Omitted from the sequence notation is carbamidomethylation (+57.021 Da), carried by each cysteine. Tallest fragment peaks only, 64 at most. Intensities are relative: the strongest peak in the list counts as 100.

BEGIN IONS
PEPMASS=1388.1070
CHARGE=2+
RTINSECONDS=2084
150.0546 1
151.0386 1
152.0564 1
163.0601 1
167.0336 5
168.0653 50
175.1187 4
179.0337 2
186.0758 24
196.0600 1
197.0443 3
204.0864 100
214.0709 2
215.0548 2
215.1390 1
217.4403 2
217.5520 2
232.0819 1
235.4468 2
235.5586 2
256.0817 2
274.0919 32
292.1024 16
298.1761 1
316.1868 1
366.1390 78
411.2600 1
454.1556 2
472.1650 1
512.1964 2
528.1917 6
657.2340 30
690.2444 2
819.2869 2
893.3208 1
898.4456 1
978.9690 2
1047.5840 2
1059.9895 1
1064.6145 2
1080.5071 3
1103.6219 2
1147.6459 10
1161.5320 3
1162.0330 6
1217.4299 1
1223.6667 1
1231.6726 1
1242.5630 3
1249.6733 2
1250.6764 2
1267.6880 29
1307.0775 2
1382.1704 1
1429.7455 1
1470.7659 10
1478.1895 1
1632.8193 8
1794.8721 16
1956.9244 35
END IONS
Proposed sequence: TLTLFNVTR plus an N-glycan near 1711 Da; its composition is open
Est. probability: 90%
Fragment assignments: 175.1187 = y1 +R, 215.1390 = b2 +TL, 316.1868 = b3 +T, 298.1761 = b3-H2O, 411.2600 = b4-H2O, 168.0653 = HexNAc-2H2O oxonium, 186.0758 = HexNAc-H2O oxonium, 204.0864 = HexNAc oxonium, 274.0919 = NeuAc-H2O oxonium, 292.1024 = NeuAc oxonium, 366.1390 = HexHexNAc oxonium, 528.1917 = Hex2HexNAc oxonium, 657.2340 = HexHexNAcNeuAc oxonium, 978.9690 = Y5^2+, 1064.6145 = Y0, 1267.6880 = Y1, 1470.7659 = Y2, 1632.8193 = Y3, 1794.8721 = Y4, 1956.9244 = Y5

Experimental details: Enzyme: trypsin. The data were collected using HCD fragmentation.